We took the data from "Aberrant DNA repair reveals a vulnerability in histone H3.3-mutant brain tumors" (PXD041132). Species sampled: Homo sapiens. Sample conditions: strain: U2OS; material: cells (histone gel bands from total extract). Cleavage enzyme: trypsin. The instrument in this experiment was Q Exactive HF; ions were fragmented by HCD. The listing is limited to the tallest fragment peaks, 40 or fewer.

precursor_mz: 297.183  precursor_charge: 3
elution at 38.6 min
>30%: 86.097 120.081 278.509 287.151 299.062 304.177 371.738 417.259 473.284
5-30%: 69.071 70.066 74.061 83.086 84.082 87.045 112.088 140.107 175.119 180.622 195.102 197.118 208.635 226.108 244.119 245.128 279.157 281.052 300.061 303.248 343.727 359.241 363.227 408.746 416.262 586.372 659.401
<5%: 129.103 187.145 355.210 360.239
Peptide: FRIGGK(prop)R (90%)
Elemental formula: C40H68N14O9; Calculated mass: 888.5294 Da; Backbone bonds with an ion: 6 of 6; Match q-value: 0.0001; Protein: Squalene synthase (FDFT1, P37268); Position in protein: 19-25; Taxon: Homo sapiens; Observed mass: 888.527 Da; Order taken from the database: none
Annotation: immonium L/I at 86.097; immonium R-NH3 at 112.088; immonium F at 120.081; y1+ at 175.119; y3++ at 208.635; b2-NH3+ at 287.151; b2+ at 304.177; y2+ at 359.241; y6-NH3++ at 363.227; y6++ at 371.738; y3+ at 416.262; b3+ at 417.259; y4+ at 473.284; y5+ at 586.372